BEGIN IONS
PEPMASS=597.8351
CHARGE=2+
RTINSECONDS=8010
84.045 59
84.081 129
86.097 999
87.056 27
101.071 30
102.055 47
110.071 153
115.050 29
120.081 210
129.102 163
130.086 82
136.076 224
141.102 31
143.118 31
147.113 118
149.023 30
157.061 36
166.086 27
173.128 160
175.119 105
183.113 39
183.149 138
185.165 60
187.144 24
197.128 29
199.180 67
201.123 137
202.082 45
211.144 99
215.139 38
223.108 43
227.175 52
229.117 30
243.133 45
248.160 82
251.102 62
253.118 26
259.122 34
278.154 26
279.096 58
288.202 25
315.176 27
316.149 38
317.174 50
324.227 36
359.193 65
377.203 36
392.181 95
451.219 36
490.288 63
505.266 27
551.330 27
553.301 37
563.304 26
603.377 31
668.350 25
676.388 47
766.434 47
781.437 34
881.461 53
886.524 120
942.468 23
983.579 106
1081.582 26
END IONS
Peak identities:
y1 +K: 147.113
y2 +T: 248.160
y3 +E: 377.203
y4 +L: 490.288
y5 +L: 603.377
y6 +Y: 766.434
y7 +D: 881.461
y9 +SL: 1081.582
b2 +LS: 201.123
y1-18: 129.102
y1-17: 130.086
y3-18: 359.193
b2-18: 183.113
a2: 173.128
internal-LL-28: 199.180
internal-LE-28: 215.139
internal-LL: 227.175
internal-LD: 229.117
internal-LE: 243.133
internal-DY-28: 251.102
internal-DY: 279.096
internal-SLD: 316.149
internal-LDY: 392.181
internal-LDYL: 505.266
Imm-E-18: 84.045
Imm-K-17: 84.081
Imm-L/I: 86.097
Imm-E: 102.055
Imm-Y: 136.076
First choice: LSLDYLLETK (high, 99%)
PTMs: none; Precursor error: +1.1 ppm; Backbone bonds with an ion: 9 of 9; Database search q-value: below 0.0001; From protein: Putative signal recognition particle 19 kD protein (G4VIQ2); Residues: 62-71; Species: Schistosoma mansoni; Order not shown by the fragments: none

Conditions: Species of origin: Schistosoma mansoni. Digestion was done with trypsin.